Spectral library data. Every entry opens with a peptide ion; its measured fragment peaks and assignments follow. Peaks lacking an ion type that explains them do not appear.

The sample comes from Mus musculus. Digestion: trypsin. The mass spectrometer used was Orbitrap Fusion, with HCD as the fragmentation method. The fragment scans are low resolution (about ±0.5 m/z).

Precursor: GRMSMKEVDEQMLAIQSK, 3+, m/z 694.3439
129.18 24 y1-H2O
147.14 13 y1
173.11 7 b3(2+)
216.23 7 y2-H2O
234.11 32 y2
344.25 12 y3-H2O
362.29 21 y3
410.85 16 b7(2+)
460.35 38 b8(2+)
475.33 23 y4
517.84 47 b9(2+)
546.38 28 y5
563.30 22 b5
646.45 25 b11(2+)
659.40 38 y6
688.56 100 precursor-H2O(3+)
768.57 22 b13(2+)
790.44 37 y7
791.46 18 y7 M+1
795.09 19 b14-H2O(2+)
803.95 35 b14(2+)
851.61 11 b15-H2O(2+)
918.58 20 y8
919.53 20 b8
1029.60 3 y9-H2O
1034.51 6 b9
1047.51 19 y9
1048.52 10 y9 M+1
1162.60 21 y10
1261.63 6 y11
1262.58 3 y11 M+1
1390.86 1 y12
P(correct): 99%

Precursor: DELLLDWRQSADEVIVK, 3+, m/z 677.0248
147.06 21 y1
217.03 48 a2
245.04 100 b2
246.05 31 y2
342.23 4 y3-NH3
358.09 51 b3
387.35 4 y7(2+)
458.25 5 y4
471.10 11 b4
572.91 5 y10(2+)
587.46 8 y5
657.33 13 y11-NH3(2+) or y11-H2O(2+)
665.92 72 y11(2+)
723.30 28 y12(2+)
780.12 98 y13(2+)
836.54 82 y14(2+)
893.10 53 y15(2+)
988.47 6 y9
P(correct): 99%

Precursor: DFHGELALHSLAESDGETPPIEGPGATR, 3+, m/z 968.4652
157.16 7 y1-H2O
175.16 9 y1
400.16 8 b3
497.96 100 y10(2+)
501.34 4 y5
510.70 4 b9(2+)
548.42 8 y11(2+)
554.41 8 b10(2+)
558.32 11 y6
611.17 11 b11(2+)
646.42 8 b12(2+)
687.36 8 y7
711.04 17 b13(2+)
733.47 5 y15-H2O(2+)
754.37 7 b14(2+)
812.06 17 b15(2+)
840.65 12 b16(2+)
897.52 14 y9
898.52 10 y9 M+1
905.08 35 b17(2+)
955.65 36 b18(2+)
994.56 66 y10
995.54 37 y10 M+1
1095.60 21 y11
1096.65 10 y11 M+1
1103.42 10 y22(2+)
1173.29 8 b22(2+)
1206.68 7 y12-H2O
1224.67 6 y12
1252.80 11 y25(2+)
1281.59 11 y13
1282.72 6 y13 M+1
1420.59 5 b13
1421.64 4 b13 M+1
1483.79 4 y15
1484.69 4 y15 M+1
1507.77 2 b14
1612.78 2 y16
1613.98 1 y16 M+1
1909.95 2 b18
1910.83 2 b18 M+1
P(correct): 99%